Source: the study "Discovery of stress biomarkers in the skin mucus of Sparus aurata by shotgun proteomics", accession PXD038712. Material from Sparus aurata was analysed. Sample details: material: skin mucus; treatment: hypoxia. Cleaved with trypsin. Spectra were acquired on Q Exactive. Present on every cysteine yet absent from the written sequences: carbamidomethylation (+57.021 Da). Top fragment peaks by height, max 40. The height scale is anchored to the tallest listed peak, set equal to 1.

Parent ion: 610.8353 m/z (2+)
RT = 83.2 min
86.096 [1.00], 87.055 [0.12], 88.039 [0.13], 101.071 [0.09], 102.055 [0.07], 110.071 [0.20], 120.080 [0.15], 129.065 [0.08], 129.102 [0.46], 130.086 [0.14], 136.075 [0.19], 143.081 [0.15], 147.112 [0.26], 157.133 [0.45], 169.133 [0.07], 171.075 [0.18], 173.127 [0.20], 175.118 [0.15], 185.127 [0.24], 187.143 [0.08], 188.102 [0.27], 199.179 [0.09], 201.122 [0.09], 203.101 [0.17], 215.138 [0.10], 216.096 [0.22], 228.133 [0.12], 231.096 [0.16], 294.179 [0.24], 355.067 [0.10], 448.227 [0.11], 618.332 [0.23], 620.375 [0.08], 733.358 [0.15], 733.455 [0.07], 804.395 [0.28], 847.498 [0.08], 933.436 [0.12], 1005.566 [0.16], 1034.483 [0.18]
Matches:
  NTGTNLNLVFK [99%]
PTMs: none; Monoisotopic mass: 1219.6561 Da; Error: -0.0 ppm; Source protein: C3/C5 convertase (LOC115594248, A0A671VIF6); Protein positions: 345-355; Organism: Sparus aurata; Neutral mass: 1219.656 Da
Peaks accounted for:
mz,ion
86.096,imm. L/I
87.055,a1
120.080,imm. F
129.102,y1-18
130.086,y1-17
147.112,y1
188.102,a2
216.096,b2
294.179,y2
620.375,y5
733.455,y6
847.498,y7
1005.566,y9
Apparently also in the isolation window: ALTEADGLSWR [z=2] - y1 175.118, b2 185.127, y3 448.227, y5 618.332, y6 733.358, y7 804.395, y8 933.436, y9 1034.483